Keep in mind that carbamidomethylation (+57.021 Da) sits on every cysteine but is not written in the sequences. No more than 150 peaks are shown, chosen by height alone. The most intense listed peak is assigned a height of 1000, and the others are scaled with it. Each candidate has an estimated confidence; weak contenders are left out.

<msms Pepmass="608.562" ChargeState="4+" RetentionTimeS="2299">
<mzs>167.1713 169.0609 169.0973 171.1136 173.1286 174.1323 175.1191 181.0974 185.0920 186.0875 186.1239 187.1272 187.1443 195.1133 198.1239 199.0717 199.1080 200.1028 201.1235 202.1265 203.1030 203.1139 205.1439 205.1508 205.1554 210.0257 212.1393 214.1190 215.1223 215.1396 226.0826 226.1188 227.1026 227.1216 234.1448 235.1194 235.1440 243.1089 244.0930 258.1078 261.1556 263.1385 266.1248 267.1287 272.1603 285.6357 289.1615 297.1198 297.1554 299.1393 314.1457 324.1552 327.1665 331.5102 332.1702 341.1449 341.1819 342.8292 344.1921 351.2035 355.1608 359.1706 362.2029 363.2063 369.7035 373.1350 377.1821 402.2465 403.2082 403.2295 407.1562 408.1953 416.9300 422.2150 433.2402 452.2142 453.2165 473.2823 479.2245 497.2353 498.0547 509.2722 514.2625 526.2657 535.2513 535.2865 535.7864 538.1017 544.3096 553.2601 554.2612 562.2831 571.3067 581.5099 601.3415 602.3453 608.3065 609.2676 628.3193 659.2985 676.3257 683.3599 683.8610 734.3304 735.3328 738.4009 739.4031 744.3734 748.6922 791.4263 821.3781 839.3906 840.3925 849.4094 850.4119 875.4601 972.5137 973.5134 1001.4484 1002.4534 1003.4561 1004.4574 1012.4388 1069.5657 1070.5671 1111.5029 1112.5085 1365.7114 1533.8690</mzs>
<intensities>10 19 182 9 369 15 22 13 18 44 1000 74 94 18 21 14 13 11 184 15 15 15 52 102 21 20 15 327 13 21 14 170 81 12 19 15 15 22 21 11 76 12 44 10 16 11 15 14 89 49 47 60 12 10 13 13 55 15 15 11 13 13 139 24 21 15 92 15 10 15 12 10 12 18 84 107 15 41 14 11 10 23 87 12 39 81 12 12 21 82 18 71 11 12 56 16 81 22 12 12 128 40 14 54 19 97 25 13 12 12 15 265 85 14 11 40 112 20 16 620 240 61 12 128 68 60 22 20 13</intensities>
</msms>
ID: SIANQPPEQTPQAPPHHQALGGR
Estimated confidence: high
Alternatives: none
Modified residues: none
Chemical formula: C104H163N35O33
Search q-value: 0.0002
Order not shown by the fragments: S1-I2, N4-Q5, P6-T10, P11-A13
Marked peaks: a2 at 173.1286, a2 iso1 at 174.1323, y1 at 175.1191, b2 at 201.1235, b2 iso1 at 202.1265, b3 at 272.1603, y3 at 289.1615, internal PQA at 297.1554, internal ANQ at 314.1457, internal PPE at 324.1552, internal QTP at 327.1665, internal PPH at 332.1702, internal PEQ at 355.1608, y7^2 at 369.7035, y4 at 402.2465, internal APPH at 403.2082, internal QPPE at 452.2142, internal QPPE iso1 at 453.2165, y5 at 473.2823, b5-NH3 at 497.2353, b5 at 514.2625, y10^2 at 535.2865, y10^2 iso1 at 535.7864, internal PPEQT at 553.2601, internal PPEQT iso1 at 554.2612, y6 at 601.3415, y6 iso1 at 602.3453, internal PQAPPH at 628.3193, y13^2 at 683.3599, y13^2 iso1 at 683.8610, y7 at 738.4009, y7 iso1 at 739.4031, y21^3 at 744.3734, y8 at 875.4601, y9 at 972.5137, y9 iso1 at 973.5134, y10 at 1069.5657, y10 iso1 at 1070.5671, y13 at 1365.7114

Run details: For digestion, trypsin was used. Data were collected on Q Exactive.